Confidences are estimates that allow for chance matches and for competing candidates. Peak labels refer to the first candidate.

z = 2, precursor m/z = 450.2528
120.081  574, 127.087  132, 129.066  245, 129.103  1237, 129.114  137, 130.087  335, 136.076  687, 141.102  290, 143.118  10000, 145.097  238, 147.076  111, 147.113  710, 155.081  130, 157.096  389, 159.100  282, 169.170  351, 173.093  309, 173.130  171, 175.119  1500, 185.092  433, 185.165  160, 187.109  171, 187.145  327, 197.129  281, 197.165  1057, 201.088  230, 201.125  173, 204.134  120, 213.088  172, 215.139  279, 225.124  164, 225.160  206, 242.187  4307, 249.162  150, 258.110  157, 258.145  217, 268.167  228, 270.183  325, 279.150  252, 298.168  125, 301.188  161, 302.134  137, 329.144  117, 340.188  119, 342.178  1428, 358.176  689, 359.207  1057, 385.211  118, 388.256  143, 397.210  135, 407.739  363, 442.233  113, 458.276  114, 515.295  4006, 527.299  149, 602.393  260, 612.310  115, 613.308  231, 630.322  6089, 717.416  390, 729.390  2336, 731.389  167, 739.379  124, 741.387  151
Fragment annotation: 175.119 y1 | 359.207 y3 | 458.276 y4 | 515.295 y5 | 630.322 y6 | 729.390 y7 | 270.183 b2 | 385.211 b3 | 442.233 b4 | 342.178 y3-NH3 | 612.310 y6-H2O | 143.118 a1 | 242.187 a2 | 129.103 int. GV-CO | 157.096 int. GV | 185.092 int. PS | 197.129 int. VP | 129.114 Imm-R
Likeliest peptide: (+57.02)-LVDGVPSR, 85%; anything else, 15%
Mods: carbamidomethylation on the N-terminus; Matched intensity: 74%; Order not shown by the fragments: P6-S7

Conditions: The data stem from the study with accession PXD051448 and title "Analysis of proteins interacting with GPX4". This one is from Homo sapiens. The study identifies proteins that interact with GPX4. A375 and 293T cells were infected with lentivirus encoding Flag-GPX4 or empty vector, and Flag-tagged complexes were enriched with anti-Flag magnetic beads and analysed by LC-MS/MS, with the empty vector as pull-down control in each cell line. Digested with trypsin. Acquired on LTQ Orbitrap with HCD.